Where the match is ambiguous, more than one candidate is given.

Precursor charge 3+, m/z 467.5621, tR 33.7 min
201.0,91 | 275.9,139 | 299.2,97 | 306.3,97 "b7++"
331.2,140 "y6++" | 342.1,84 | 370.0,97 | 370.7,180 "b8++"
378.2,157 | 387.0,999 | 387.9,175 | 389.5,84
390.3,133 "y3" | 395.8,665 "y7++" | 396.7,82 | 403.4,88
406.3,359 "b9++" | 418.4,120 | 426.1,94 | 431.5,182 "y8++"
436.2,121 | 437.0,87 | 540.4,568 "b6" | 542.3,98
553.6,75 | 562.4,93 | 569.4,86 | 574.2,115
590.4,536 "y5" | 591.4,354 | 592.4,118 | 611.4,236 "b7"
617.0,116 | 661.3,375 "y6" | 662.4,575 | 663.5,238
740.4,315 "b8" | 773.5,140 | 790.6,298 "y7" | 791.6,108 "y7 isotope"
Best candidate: KGDAPAAEAEANEK
P(correct): 0.90
Modifications: none | Precursor error: +4.7 ppm | Matched intensity: 48% | Backbone bonds with an ion: 5 of 13 | From protein: Neuromodulin (GAP43, P06836) | Species: Bos taurus | Residues whose order the peaks leave open: K1-A6, E10-A11, N12-K14

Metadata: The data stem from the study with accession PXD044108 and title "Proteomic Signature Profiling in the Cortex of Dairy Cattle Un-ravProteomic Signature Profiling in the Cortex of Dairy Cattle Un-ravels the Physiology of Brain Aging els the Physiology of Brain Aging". Sample organism: Bos taurus. Sample conditions: material: brain cortex; health: healthy; treatment: adult (7-12 years). The protease here was trypsin. The instrument was LTQ Orbitrap, and the fragmentation method was CID. Expect fragment mass errors of up to 0.5 m/z.